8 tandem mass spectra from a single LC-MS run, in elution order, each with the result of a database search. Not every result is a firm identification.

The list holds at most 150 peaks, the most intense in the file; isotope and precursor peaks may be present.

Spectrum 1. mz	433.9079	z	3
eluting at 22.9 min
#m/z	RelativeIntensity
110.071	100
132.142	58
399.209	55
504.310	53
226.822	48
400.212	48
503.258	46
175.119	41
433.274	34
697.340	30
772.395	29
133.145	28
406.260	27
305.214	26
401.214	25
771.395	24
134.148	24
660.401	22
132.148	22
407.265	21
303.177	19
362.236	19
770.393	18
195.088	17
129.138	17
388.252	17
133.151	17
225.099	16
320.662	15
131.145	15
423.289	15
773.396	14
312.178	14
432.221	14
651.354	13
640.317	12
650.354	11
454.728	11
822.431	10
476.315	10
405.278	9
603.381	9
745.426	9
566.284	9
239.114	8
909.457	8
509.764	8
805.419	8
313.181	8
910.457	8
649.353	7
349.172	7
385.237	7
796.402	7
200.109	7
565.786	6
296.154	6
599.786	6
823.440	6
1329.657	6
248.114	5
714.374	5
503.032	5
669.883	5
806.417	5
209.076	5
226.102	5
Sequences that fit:
1. (tmtpro)-GAAVGHAQ(deam)QR (prob. 90%)
2. (tmtpro)-GAAVGHAQQ(deam)R (prob. 5%)
The site of the modification is ambiguous.
Mass error: +0.2 ppm | Precursor neutral mass: 1298.702 Da
Fragment ions (best match):
110.071 imm(H)
129.138 reporter ion
131.145 reporter ion
132.142 reporter ion
132.148 reporter ion
133.145 reporter ion
133.151 reporter ion
134.148 reporter ion
175.119 y1
195.088 int GH
303.177 y2
305.214 intact tag
320.662 y5²⁺
349.172 y6²⁺
362.236 b1
405.278 a2
432.221 y3
476.315 a3
503.258 y4
504.310 b3
603.381 b4
640.317 y5
650.354 p²⁺
660.401 b5
697.340 y6
796.402 y7

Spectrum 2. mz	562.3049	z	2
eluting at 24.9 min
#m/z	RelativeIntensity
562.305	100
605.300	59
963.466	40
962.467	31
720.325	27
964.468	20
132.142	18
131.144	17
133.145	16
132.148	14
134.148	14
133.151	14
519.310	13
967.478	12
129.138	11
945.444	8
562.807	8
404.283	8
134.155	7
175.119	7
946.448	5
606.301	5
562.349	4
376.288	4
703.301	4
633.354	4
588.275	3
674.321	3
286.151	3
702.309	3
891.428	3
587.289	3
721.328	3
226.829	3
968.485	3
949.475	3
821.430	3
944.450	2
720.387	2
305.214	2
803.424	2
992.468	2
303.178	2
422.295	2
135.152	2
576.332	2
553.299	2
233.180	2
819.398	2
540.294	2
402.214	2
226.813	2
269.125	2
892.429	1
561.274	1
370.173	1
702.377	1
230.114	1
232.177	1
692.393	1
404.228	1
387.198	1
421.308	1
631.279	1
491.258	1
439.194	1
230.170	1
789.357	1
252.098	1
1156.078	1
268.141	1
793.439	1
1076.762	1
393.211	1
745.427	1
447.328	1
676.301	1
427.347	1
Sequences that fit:
1. (tmtpro)-VN(deam)GGSTQR (prob. 99%)
Mass error: -0.1 ppm | Precursor neutral mass: 1122.595 Da
Fragment ions:
129.138 reporter ion
131.144 reporter ion
132.142 reporter ion
132.148 reporter ion
133.145 reporter ion
133.151 reporter ion
134.148 reporter ion
134.155 reporter ion
135.152 reporter ion
175.119 y1
230.114 int TQ
286.151 y2-NH3
303.178 y2
305.214 intact tag
376.288 a1
387.198 y3-NH3
404.228 y3
404.283 b1
491.258 y4
519.310 b2
553.299 p-H2O²⁺
562.305 p²⁺
562.807 p²⁺ 13C
576.332 b3
587.289 y6-H2O
588.275 y6-NH3
605.300 y6
606.301 y6 13C
633.354 b4
692.393 a5
702.377 b5-H2O
703.301 y7-NH3
720.325 y7
720.387 b5
721.328 y7 13C
793.439 a6
803.424 b6-H2O
821.430 b6

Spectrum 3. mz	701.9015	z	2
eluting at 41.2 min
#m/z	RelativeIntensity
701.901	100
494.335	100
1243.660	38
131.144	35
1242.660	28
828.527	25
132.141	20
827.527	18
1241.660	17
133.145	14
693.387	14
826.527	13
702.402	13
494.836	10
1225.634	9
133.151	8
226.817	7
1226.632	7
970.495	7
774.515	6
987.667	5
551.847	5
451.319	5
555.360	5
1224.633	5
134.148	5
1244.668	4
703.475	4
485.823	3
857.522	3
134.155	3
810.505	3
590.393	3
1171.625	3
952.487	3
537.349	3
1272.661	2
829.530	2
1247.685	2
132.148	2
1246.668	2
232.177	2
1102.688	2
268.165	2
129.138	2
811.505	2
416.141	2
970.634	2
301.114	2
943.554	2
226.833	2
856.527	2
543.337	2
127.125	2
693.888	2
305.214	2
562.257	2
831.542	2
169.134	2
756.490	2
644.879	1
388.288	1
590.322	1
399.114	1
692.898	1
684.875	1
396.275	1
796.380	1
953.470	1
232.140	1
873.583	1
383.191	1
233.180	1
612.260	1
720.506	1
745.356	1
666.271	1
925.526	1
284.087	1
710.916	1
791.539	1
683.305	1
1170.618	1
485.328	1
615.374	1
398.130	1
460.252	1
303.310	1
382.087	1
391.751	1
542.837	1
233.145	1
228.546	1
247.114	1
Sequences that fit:
1. NGEDPVAIRK(tmtpro) (prob. 98%)
Mass error: -1.2 ppm | Precursor neutral mass: 1401.788 Da
Fragment ions:
127.125 reporter ion
129.138 reporter ion
131.144 reporter ion
132.141 reporter ion
132.148 reporter ion
133.145 reporter ion
133.151 reporter ion
134.148 reporter ion
134.155 reporter ion
268.165 int PVA
284.087 b3-NH3
301.114 b3
305.214 intact tag
383.191 int DPVA
398.130 b4-H2O
399.114 b4-NH3
416.141 b4
451.319 y1
485.823 y6-NH3²⁺
494.335 y6²⁺
494.836 y6²⁺ 13C
537.349 int PVAIR
542.837 y7-H2O²⁺
543.337 y7-NH3²⁺
551.847 y7²⁺
590.393 y2-NH3
612.260 b6
644.879 y9²⁺
666.271 b7-NH3
683.305 b7
692.898 p-H2O²⁺
693.387 p-NH3²⁺
693.888 p-NH3²⁺ 13C
701.901 p²⁺
702.402 p²⁺ 13C
720.506 y3
774.515 y4-NH3
791.539 y4
796.380 b8
873.583 y5-NH3
952.487 b9
970.634 y6-NH3
987.667 y6
1102.688 y7

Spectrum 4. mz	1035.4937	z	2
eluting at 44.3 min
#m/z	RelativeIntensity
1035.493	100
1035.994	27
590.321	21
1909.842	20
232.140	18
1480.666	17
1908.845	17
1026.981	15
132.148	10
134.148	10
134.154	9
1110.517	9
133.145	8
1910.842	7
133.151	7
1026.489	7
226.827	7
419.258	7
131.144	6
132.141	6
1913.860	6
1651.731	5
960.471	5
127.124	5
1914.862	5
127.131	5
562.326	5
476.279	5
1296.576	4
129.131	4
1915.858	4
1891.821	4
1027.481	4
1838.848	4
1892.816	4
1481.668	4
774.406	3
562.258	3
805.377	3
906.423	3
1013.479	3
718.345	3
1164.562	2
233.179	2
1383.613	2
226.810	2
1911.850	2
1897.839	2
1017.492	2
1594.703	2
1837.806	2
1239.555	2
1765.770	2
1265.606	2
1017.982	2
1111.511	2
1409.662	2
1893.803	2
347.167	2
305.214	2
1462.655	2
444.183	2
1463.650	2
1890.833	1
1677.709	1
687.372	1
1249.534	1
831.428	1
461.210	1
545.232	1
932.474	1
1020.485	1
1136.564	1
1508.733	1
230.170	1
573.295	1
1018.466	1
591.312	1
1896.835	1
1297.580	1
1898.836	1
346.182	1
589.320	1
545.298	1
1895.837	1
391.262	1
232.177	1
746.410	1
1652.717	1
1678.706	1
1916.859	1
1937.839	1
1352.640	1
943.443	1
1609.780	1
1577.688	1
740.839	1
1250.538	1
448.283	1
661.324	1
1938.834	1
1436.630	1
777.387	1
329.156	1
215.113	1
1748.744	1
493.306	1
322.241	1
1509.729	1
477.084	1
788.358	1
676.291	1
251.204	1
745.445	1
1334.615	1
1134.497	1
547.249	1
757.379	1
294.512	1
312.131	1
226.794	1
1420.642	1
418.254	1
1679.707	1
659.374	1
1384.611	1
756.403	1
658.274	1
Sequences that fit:
1. (tmtpro)-NGNPSGEGFTSGVTNN(deam)GR (prob. 99%)
Mass error: -0.3 ppm | Precursor neutral mass: 2068.973 Da
Fragment ions:
127.124 reporter ion
127.131 reporter ion
129.131 reporter ion
131.144 reporter ion
132.141 reporter ion
132.148 reporter ion
133.145 reporter ion
133.151 reporter ion
134.148 reporter ion
134.154 reporter ion
215.113 y2-NH3
232.140 y2
305.214 intact tag
329.156 y3-H2O
347.167 y3
391.262 a1
419.258 b1
444.183 y4-NH3
448.283 a2
461.210 y4
476.279 b2
545.232 y5-NH3
547.249 y11-NH3²⁺
562.258 y5
562.326 a3
573.295 b3-NH3
590.321 b3
661.324 y6
687.372 b4
718.345 y7
740.839 y15²⁺
746.410 a5
757.379 b5-NH3
774.406 b5
788.358 y8-NH3
805.377 y8
831.428 b6
906.423 y9
932.474 a7
943.443 b7-NH3
960.471 b7
1017.492 b8
1026.489 p-H2O²⁺
1026.981 p-NH3²⁺
1027.481 p-NH3²⁺ 13C
1035.493 p²⁺
1035.994 p²⁺ 13C
1110.517 y11
1111.511 y11 13C
1136.564 a9
1164.562 b9
1239.555 y12
1265.606 b10
1296.576 y13
1297.580 y13 13C
1352.640 b11
1383.613 y14
1384.611 y14 13C
1409.662 b12
1462.655 y15-H2O
1463.650 y15-H2O 13C
1480.666 y15
1481.668 y15 13C
1508.733 b13
1509.729 b13 13C
1577.688 y16-NH3
1594.703 y16
1609.780 b14
1651.731 y17
1838.848 b16

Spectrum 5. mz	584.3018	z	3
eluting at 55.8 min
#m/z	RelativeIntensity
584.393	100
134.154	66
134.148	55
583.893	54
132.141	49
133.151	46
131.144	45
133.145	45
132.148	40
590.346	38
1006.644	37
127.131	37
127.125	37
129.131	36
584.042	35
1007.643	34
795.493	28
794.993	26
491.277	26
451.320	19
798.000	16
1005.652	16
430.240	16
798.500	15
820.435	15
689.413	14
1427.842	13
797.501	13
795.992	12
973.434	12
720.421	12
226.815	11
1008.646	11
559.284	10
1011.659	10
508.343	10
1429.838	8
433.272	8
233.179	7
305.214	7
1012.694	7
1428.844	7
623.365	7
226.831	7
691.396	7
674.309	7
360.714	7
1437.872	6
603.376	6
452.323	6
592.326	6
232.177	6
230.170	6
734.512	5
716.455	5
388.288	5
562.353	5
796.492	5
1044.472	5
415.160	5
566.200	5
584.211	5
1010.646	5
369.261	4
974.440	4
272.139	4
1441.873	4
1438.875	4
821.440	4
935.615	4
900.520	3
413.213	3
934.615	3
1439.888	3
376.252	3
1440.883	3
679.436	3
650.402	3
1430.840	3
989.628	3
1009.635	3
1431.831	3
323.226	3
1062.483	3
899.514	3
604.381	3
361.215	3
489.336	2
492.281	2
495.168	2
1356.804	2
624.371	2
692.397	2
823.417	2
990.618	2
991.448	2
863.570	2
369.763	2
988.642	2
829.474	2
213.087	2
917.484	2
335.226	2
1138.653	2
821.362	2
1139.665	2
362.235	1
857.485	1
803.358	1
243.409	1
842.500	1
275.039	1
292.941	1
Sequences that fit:
1. (tmtpro)-GEVVAS(-h2o)TFDEPASR (prob. 50%)
2. (tmtpro)-GEVVAST(-h2o)FDEPASR (prob. 35%)
3. something else (prob. 15%)
The site of the modification is ambiguous.
Precursor neutral mass: 1749.884 Da
Fragment ions (best match):
127.125 reporter ion
127.131 reporter ion
129.131 reporter ion
131.144 reporter ion
132.141 reporter ion
132.148 reporter ion
133.145 reporter ion
133.151 reporter ion
134.148 reporter ion
134.154 reporter ion
305.214 intact tag
362.235 b1
413.213 y4-NH3
430.240 y4
491.277 b2
492.281 b2 13C
559.284 y5
562.353 a3
590.346 b3
674.309 y6
689.413 b4
829.474 b6
973.434 y9-H2O
974.440 y9-H2O 13C
991.448 y9
1044.472 y10-H2O
1062.483 y10

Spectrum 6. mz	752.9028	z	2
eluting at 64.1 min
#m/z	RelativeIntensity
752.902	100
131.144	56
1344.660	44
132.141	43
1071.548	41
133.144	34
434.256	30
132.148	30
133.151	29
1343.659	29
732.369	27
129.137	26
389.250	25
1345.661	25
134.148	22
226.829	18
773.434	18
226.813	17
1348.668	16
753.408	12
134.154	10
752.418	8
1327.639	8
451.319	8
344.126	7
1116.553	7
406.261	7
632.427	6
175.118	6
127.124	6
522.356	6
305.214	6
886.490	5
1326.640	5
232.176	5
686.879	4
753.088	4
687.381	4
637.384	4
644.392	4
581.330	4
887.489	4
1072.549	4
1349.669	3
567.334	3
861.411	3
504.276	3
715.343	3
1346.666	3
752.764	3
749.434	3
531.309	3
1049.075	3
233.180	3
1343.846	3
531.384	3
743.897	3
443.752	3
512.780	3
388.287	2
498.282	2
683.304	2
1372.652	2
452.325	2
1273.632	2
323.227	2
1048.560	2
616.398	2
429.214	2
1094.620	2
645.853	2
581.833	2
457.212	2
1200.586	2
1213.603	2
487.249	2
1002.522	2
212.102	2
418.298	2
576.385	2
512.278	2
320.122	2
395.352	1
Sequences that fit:
1. (tmtpro)-Q(deam)PLEPMDITR (prob. 99%)
Mass error: -1.1 ppm | Precursor neutral mass: 1503.791 Da
Fragment ions:
127.124 reporter ion
129.137 reporter ion
131.144 reporter ion
132.141 reporter ion
132.148 reporter ion
133.144 reporter ion
133.151 reporter ion
134.148 reporter ion
134.154 reporter ion
175.118 y1
305.214 intact tag
344.126 int PMD
389.250 y3
406.261 a1
434.256 b1
457.212 int PMDI
487.249 y4-NH3
504.276 y4
531.309 b2
616.398 a3
644.392 b3
683.304 int PLEPMD
715.343 y6-NH3
732.369 y6
743.897 p-H2O²⁺
752.902 p²⁺
753.408 p²⁺ 13C
773.434 b4
861.411 y7
1071.548 y9
1072.549 y9 13C
1116.553 b7

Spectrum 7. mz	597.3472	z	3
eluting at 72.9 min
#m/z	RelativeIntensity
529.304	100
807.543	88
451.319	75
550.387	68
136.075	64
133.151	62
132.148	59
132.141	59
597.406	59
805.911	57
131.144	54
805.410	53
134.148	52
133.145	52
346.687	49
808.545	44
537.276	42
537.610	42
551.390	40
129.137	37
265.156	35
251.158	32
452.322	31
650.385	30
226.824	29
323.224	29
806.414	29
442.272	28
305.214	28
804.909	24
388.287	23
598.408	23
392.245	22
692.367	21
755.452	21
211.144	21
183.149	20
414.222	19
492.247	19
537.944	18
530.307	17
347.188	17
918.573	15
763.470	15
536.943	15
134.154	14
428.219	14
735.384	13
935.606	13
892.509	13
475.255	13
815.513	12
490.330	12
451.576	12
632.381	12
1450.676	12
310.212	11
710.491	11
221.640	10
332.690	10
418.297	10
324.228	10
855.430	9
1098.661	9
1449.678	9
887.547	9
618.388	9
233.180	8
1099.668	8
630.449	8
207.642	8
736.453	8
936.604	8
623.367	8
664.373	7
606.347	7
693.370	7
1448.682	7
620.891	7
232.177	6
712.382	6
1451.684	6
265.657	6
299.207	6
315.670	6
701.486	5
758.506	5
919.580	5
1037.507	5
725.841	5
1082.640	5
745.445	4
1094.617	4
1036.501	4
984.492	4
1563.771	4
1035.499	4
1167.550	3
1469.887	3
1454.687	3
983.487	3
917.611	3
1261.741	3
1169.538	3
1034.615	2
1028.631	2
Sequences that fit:
1. (tmtpro)-SHYYQPLPLVLR (prob. 99%)
Mass error: -0.8 ppm | Precursor neutral mass: 1789.020 Da | Termini: one end was not made by the enzyme
Fragment ions:
129.137 reporter ion
131.144 reporter ion
132.141 reporter ion
132.148 reporter ion
133.145 reporter ion
133.151 reporter ion
134.148 reporter ion
134.154 reporter ion
136.075 imm(Y)
265.156 b2²⁺
265.657 b2²⁺ 13C
299.207 y5²⁺
305.214 intact tag
310.212 int PLV
324.228 int LPL
346.687 b3²⁺
347.188 b3²⁺ 13C
392.245 b1
428.219 b4²⁺
492.247 b5²⁺
529.304 b2
530.307 b2 13C
664.373 a3
692.367 b3
693.370 b3 13C
710.491 y6
807.543 y7
808.545 y7 13C
855.430 b4
918.573 y8-NH3
919.580 y8-NH3 13C
935.606 y8
936.604 y8 13C
983.487 b5
984.492 b5 13C
1098.661 y9
1099.668 y9 13C

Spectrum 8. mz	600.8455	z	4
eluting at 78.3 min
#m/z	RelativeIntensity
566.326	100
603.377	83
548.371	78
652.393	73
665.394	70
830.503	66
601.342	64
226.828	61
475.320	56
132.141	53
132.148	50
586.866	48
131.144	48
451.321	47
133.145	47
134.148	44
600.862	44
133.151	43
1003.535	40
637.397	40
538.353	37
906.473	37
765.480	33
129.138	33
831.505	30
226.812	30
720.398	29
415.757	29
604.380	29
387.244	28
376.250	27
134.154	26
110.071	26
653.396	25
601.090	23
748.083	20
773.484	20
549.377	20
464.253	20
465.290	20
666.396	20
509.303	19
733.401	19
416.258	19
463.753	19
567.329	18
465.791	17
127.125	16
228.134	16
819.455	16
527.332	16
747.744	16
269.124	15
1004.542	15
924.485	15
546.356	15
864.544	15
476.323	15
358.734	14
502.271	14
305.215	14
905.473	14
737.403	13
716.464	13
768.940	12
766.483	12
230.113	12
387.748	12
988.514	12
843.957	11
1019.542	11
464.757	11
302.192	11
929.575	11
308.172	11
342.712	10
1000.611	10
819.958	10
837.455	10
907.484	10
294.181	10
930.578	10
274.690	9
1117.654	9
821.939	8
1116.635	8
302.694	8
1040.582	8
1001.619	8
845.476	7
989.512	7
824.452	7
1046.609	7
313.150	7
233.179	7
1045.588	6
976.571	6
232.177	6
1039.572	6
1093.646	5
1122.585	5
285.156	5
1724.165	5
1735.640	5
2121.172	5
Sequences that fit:
1. (tmtpro)-GFGVPTLIAVHPENDPK(tmtpro) at M+1 (prob. 99%)
Precursor neutral mass: 2399.353 Da (M+1 peak)
Fragment ions:
110.071 imm(H)
127.125 reporter ion
129.138 reporter ion
131.144 reporter ion
132.141 reporter ion
132.148 reporter ion
133.145 reporter ion
133.151 reporter ion
134.148 reporter ion
134.154 reporter ion
274.690 y2²⁺
305.215 intact tag
308.172 int AVH
451.321 y1
502.271 y6²⁺
509.303 b2
548.371 y2
549.377 y2 13C
566.326 b3
567.329 b3 13C
637.397 a4
665.394 b4
666.396 b4 13C
768.940 y11²⁺
819.455 y12²⁺
819.958 y12²⁺ 13C
845.476 b6-H2O
906.473 y5
907.484 y5 13C
976.571 b7
1003.535 y6
1004.542 y6 13C
1122.585 y7-H2O

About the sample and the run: Peptides were generated by digestion with trypsin. The instrument in this experiment was Orbitrap Fusion Lumos.